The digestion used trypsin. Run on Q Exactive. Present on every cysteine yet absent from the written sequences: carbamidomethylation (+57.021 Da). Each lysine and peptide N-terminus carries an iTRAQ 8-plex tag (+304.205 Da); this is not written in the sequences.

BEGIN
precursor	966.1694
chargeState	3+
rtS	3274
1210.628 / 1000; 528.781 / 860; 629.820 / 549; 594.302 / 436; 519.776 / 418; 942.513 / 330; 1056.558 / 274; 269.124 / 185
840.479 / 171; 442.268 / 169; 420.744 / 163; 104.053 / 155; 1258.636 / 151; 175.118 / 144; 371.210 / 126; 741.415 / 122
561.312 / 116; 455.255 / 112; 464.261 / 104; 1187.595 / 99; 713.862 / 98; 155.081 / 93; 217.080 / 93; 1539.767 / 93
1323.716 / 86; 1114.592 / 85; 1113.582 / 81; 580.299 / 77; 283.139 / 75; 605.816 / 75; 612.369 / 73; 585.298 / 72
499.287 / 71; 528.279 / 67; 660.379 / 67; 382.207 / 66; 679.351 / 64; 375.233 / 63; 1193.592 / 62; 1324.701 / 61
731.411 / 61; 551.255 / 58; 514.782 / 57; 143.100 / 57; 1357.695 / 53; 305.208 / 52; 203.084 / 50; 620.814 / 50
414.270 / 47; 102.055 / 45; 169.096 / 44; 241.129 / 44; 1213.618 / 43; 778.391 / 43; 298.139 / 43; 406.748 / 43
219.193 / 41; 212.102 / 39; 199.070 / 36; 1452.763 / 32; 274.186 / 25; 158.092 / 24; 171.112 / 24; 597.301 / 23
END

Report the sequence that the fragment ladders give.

The precursor's neutral mass is 2895.486 Da, given m/z 966.1694 and charge 3+.

The y series is read from the C-terminus and starts from water plus a proton (19.018):
y1 175.118: +156.100 = R
y2 274.186: +99.068 = V
y3 375.233: +101.047 = T
y4 561.312: +186.079 = W
y5 660.379: +99.067 = V
y6 731.411: +71.032 = A
y8 942.513: +211.102 = a gap, perhaps N + P
y10 1113.582: +171.069 = a gap, perhaps G + N
y11 1210.628: +97.046 = P
y12 1323.716: +113.088 = L/I
y13 1452.763: +129.047 = E
Final y -> MH+: 1443.73 = a gap, left open

Here is the b series, read from the N-terminus and starting from a proton (1.007):
b1 442.268: +441.261 = H with the terminal +304.21
b2 499.287: +57.019 = G
b3 612.369: +113.082 = L/I
b4 741.415: +129.046 = E
b5 840.479: +99.064 = V
b7 1056.558: +216.079 = a gap, perhaps D + T, or E + S
b8 1187.595: +131.037 = M
b9 1258.636: +71.041 = A
b10 1357.695: +99.059 = V

Given the precursor mass, the b ion at 1357.695 and the y ion at 1452.763 break bonds that are 87.04 apart: S

Result: HGLEV<gap 216.079>MAVSELP<gap 171.069><gap 211.102>AVWTVR, incomplete where a mass is shown. L stands for leucine or isoleucine, which have the same mass.

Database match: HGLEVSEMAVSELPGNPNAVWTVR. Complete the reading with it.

- SE: calculated 216.075, observed 216.079
- GN: calculated 171.064, observed 171.069
- PN: calculated 211.096, observed 211.102
Total: 2895.486 Da calculated, 2895.486 Da from the precursor.

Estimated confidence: 95%
Labelled peaks: 102.055 Imm-E; 104.053 Imm-M; 155.081 int. PG; 158.092 y1-NH3; 171.112 int. GL; 175.118 y1; 199.070 int. SE-H2O; 203.084 int. MA; 212.102 int. NP; 217.080 int. SE; 269.124 int. PGN; 274.186 y2; 283.139 int. PNA; 371.210 b4^2+; 375.233 y3; 382.207 int. LPGN; 414.270 a1; 420.744 b5^2+; 442.268 b1; 455.255 b6-H2O^2+; 464.261 b6^2+; 499.287 b2; 519.776 b7-H2O^2+; 528.781 b7^2+; 551.255 int. PGNPNA; 561.312 y4; 585.298 b8-H2O^2+; 594.302 b8^2+; 597.301 y11-NH3^2+; 605.816 y11^2+; 612.369 b3; 620.814 b9-H2O^2+; 629.820 b9^2+; 660.379 y5; 679.351 b10^2+; 713.862 b11-H2O^2+; 731.411 y6; 741.415 b4; 778.391 b12-H2O^2+; 840.479 b5; 942.513 y8; 1056.558 b7; 1113.582 y10; 1114.592 y10 M+1; 1187.595 b8; 1193.592 y11-NH3; 1210.628 y11; 1258.636 b9; 1323.716 y12; 1357.695 b10; 1452.763 y13; 1539.767 y14